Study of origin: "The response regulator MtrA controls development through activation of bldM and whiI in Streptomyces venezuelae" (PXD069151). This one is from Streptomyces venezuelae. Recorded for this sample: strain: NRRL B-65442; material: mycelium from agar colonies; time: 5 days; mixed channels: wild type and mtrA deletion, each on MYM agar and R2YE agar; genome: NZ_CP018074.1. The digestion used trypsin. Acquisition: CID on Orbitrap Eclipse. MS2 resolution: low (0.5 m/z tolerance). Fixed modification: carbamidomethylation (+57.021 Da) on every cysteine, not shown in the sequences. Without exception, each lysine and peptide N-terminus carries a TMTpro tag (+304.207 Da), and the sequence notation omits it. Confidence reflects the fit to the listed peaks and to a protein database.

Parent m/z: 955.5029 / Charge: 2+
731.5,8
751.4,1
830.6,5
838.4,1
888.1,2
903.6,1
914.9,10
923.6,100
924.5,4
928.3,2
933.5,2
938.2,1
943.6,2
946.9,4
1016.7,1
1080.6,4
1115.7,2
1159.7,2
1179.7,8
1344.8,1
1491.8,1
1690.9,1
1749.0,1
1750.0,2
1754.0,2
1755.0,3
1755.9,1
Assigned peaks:
y7 731.5
y8 830.6
y11 1159.7
b4 751.4
b7 1080.6
b8 1179.7
a6 923.6
Peptide call: NM[Oxidation]NASLEVPTATSVR, 0.45 or NM[Oxidation]NASIEVPTATSVR, 0.45
Observed mass: 1908.991 Da